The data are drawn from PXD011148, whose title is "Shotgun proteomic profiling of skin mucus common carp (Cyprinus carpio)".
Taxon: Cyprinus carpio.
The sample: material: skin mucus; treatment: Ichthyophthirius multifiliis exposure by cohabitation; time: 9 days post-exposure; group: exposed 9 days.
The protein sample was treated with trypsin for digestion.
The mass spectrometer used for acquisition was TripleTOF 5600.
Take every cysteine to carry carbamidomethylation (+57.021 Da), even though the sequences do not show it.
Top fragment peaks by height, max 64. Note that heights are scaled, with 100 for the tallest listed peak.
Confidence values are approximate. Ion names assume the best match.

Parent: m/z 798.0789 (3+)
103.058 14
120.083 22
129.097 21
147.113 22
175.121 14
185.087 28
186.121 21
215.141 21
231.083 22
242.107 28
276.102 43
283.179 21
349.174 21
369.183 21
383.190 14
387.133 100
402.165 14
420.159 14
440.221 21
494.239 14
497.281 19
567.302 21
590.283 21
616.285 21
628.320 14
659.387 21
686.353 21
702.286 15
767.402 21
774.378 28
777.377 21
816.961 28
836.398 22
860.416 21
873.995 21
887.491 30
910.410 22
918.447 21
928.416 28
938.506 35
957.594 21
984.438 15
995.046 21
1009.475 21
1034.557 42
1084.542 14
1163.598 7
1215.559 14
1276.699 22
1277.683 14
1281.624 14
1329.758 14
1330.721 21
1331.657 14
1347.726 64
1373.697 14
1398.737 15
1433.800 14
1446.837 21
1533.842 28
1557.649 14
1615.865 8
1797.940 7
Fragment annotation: y1 +K at 147.11, y5 at 659.39, y7 +LD at 887.49, y8 +F at 1034.56, y9 +E at 1163.60, y10 +L at 1276.70, y11 +A at 1347.73, y13 +SV at 1533.84, y13++ at 767.40, y14++ +V at 816.96, y16++ +EN at 938.51, y17++ +L at 995.05, b2 +QM(+15.99) at 276.10, y11-NH3 at 1330.72, y14-NH3 at 1615.87, b3-NH3 at 387.13, b8-H2O at 928.42, immonium F at 120.08
Best match: QM(+15.99)QLENVSVALEFLDRENIK - confident, 99%
PTMs: oxidation on M2